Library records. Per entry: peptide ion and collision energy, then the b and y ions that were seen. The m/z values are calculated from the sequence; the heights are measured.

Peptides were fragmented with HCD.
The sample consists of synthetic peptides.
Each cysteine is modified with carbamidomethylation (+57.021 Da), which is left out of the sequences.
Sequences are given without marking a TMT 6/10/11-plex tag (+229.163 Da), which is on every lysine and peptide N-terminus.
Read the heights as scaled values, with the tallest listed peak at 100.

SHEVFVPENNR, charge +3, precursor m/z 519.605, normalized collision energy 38
	175.119 | 13 (y1)
	227.634 | 14 (b2²⁺)
	289.162 | 1 (y2)
	292.156 | 94 (b3²⁺)
	315.154 | 25 (y5²⁺)
	317.202 | 5 (b1)
	341.690 | 74 (b4²⁺)
	403.205 | 16 (y3)
	415.224 | 13 (b5²⁺)
	454.261 | 29 (b2)
	532.247 | 13 (y4)
	583.304 | 45 (b3)
	629.300 | 100 (y5)
	682.372 | 27 (b4)
	728.369 | 10 (y6)
	829.441 | 12 (b5)
	875.437 | 12 (y7)
	928.509 | 2 (b6)
	974.505 | 2 (y8)

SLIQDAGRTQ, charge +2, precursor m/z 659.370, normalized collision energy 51
	147.076 | 23 (y1)
	248.124 | 19 (y2)
	317.202 | 100 (b1)
	404.225 | 22 (y3)
	430.286 | 89 (b2)
	461.247 | 4 (y4)
	532.284 | 31 (y5)
	543.370 | 37 (b3)
	647.311 | 4 (y6)
	671.429 | 7 (b4)
	786.456 | 18 (b5)
	914.514 | 2 (b7)

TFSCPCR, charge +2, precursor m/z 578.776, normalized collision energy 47
	175.119 | 100 (y1)
	331.218 | 72 (b1)
	335.150 | 6 (y2)
	432.202 | 35 (y3)
	478.286 | 47 (b2)
	565.318 | 49 (b3)
	592.233 | 7 (y4)
	679.265 | 6 (y5)
	725.349 | 16 (b4)
	826.333 | 6 (y6)

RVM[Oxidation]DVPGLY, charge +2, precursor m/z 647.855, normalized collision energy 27
	182.081 | 23 (y1)
	295.165 | 14 (y2)
	352.187 | 2 (y3)
	374.205 | 48 (b4²⁺)
	386.271 | 3 (b1)
	423.739 | 33 (b5²⁺)
	449.239 | 76 (y4)
	472.265 | 16 (b6²⁺)
	485.340 | 2 (b2)
	500.776 | 43 (b7²⁺)
	548.308 | 27 (y5)
	557.318 | 100 (b8²⁺)
	632.375 | 1 (b3)
	747.402 | 58 (b4)
	846.471 | 63 (b5)
	1000.545 | 27 (b7)
	1113.629 | 20 (b8)

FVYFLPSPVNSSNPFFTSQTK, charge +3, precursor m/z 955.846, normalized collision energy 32
	376.276 | 24 (y1)
	377.239 | 5 (b1)
	470.769 | 2 (y6²⁺)
	476.307 | 10 (b2)
	477.323 | 27 (y2)
	592.829 | 16 (y8²⁺)
	605.382 | 13 (y3)
	639.370 | 19 (b3)
	692.414 | 31 (y4)
	786.439 | 47 (b4)
	793.462 | 35 (y5)
	891.965 | 3 (y14²⁺)
	899.523 | 100 (b5)
	940.530 | 29 (y6)
	1083.608 | 33 (b7)
	1087.599 | 10 (y7)
	1184.651 | 49 (y8)
	1279.729 | 11 (b9)
	1298.694 | 6 (y9)
	1385.726 | 5 (y10)
	1393.772 | 4 (b10)
	1472.758 | 3 (y11)
	1480.804 | 2 (b11)
	1567.836 | 2 (b12)
	1586.801 | 4 (y12)
	1681.879 | 7 (b13)

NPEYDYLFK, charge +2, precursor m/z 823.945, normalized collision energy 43
	344.213 | 100 (b1)
	376.276 | 44 (y1)
	441.266 | 7 (b2)
	523.344 | 41 (y2)
	570.308 | 22 (b3)
	636.428 | 21 (y3)
	733.372 | 7 (b4)
	799.492 | 24 (y4)
	848.399 | 43 (b5)
	914.518 | 7 (y5)
	1011.462 | 12 (b6)
	1077.582 | 6 (y6)
	1124.546 | 6 (b7)
	1271.615 | 2 (b8)
	1303.677 | 9 (y8)

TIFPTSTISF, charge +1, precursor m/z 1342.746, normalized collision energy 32
	253.118 | 1 (y2)
	331.218 | 26 (b1)
	444.302 | 63 (b2)
	591.370 | 100 (b3)
	688.423 | 4 (b4)
	752.383 | 10 (y7)
	789.471 | 16 (b5)
	876.503 | 17 (b6)
	899.451 | 6 (y8)
	977.551 | 29 (b7)
	1090.635 | 17 (b8)
	1177.667 | 10 (b9)

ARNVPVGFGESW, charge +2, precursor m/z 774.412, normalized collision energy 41
	205.097 | 100 (y1)
	292.129 | 61 (y2)
	301.207 | 11 (b1)
	421.172 | 3 (y3)
	433.774 | 16 (b6²⁺)
	457.308 | 21 (b2)
	462.285 | 47 (b7²⁺)
	478.193 | 3 (y4)
	535.819 | 24 (b8²⁺)
	564.330 | 44 (b9²⁺)
	571.351 | 38 (b3)
	628.851 | 24 (b10²⁺)
	670.420 | 21 (b4)
	672.367 | 5 (b11²⁺)
	682.283 | 1 (y6)
	767.473 | 8 (b5)
	866.541 | 10 (b6)
	878.404 | 6 (y8)
	923.562 | 39 (b7)
	1070.631 | 8 (b8)
	1127.652 | 15 (b9)
	1256.695 | 10 (b10)

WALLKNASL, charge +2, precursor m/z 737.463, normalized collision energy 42
	132.102 | 1 (y1)
	219.134 | 2 (y2)
	416.250 | 80 (b1)
	487.287 | 100 (b2)
	535.860 | 24 (b5²⁺)
	592.881 | 31 (b6²⁺)
	600.371 | 86 (b3)
	628.400 | 12 (b7²⁺)
	671.916 | 5 (b8²⁺)
	713.455 | 41 (b4)
	761.472 | 32 (y5)
	874.556 | 19 (y6)
	987.640 | 10 (y7)
	1058.677 | 16 (y8)

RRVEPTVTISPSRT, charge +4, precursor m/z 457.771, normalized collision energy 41
	230.629 | 37 (y4²⁺)
	257.499 | 6 (b4³⁺)
	271.690 | 4 (b2²⁺)
	274.145 | 5 (y5²⁺)
	276.167 | 4 (y2)
	289.850 | 6 (b5³⁺)
	321.224 | 4 (b3²⁺)
	323.533 | 13 (b6³⁺)
	356.556 | 1 (b7³⁺)
	363.199 | 32 (y3)
	381.211 | 2 (y7²⁺)
	385.745 | 42 (b4²⁺)
	390.238 | 2 (b8³⁺)
	434.272 | 6 (b5²⁺)
	460.251 | 100 (y4)
	484.796 | 46 (b6²⁺)
	534.330 | 26 (b7²⁺)
	547.283 | 68 (y5)
	584.854 | 20 (b8²⁺)
	641.396 | 2 (b9²⁺)
	660.367 | 10 (y6)
	761.415 | 3 (y7)
	770.483 | 1 (b4)

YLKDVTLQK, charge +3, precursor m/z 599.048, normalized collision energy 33
	376.276 | 13 (y1)
	393.234 | 8 (b1)
	432.291 | 6 (b3²⁺)
	489.805 | 100 (b4²⁺)
	504.334 | 14 (y2)
	506.318 | 3 (b2)
	539.339 | 28 (b5²⁺)
	589.863 | 18 (b6²⁺)
	617.418 | 9 (y3)
	645.413 | 5 (y7²⁺)
	646.405 | 10 (b7²⁺)
	701.955 | 8 (y8²⁺)
	710.434 | 6 (b8²⁺)
	718.466 | 10 (y4)
	817.534 | 14 (y5)
	932.561 | 2 (y6)
	978.602 | 1 (b4)

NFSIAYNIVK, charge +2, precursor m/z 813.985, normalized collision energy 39
	344.213 | 64 (b1)
	376.276 | 100 (y1)
	475.344 | 54 (y2)
	491.282 | 38 (b2)
	578.314 | 70 (b3)
	588.428 | 20 (y3)
	691.398 | 43 (b4)
	702.471 | 27 (y4)
	762.435 | 56 (b5)
	865.534 | 24 (y5)
	925.498 | 23 (b6)
	936.572 | 29 (y6)
	1039.541 | 37 (b7)
	1049.656 | 8 (y7)
	1136.688 | 10 (y8)
	1152.625 | 17 (b8)
	1251.693 | 9 (b9)
	1283.756 | 7 (y9)